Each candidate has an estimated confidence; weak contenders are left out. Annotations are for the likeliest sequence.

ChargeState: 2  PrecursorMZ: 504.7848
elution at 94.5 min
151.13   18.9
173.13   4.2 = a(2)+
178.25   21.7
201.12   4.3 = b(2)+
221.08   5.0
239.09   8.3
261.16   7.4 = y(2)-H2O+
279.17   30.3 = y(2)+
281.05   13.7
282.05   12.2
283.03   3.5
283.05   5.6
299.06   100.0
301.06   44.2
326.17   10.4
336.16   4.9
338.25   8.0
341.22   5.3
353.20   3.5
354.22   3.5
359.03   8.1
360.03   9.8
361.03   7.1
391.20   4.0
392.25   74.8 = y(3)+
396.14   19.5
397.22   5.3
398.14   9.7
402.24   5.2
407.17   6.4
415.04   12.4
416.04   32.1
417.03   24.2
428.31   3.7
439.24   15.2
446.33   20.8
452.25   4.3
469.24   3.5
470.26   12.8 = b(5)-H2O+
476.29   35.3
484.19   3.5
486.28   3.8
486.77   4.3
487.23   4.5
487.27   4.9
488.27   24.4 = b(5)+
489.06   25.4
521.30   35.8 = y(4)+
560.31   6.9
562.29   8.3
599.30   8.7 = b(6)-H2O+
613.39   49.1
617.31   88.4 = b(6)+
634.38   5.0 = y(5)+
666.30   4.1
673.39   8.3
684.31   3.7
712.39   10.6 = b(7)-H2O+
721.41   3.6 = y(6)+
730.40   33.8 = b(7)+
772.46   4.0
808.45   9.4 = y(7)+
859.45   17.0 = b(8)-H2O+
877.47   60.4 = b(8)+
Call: SLSSLELFL
Est. probability: 99%
PTMs: none
Calculated mass: 1007.5539 Da
Precursor mass error: +1.1 ppm
Bond coverage: 7 of 8
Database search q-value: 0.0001
Organism: Homo sapiens

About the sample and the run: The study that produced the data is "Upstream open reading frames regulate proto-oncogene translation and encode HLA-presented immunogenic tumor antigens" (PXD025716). The material is from Homo sapiens. Conditions of this sample: material: CD34-enriched hematopoietic progenitor cells from mobilized blood; clinical group: benign (no hematological malignancy); extract: HLA class I peptides (W6/32 immunoaffinity); method: nano-LC-MS/MS, Orbitrap Fusion Lumos, CID, positive. Enzyme field: none; sample not digested. The fragmentation method was CID.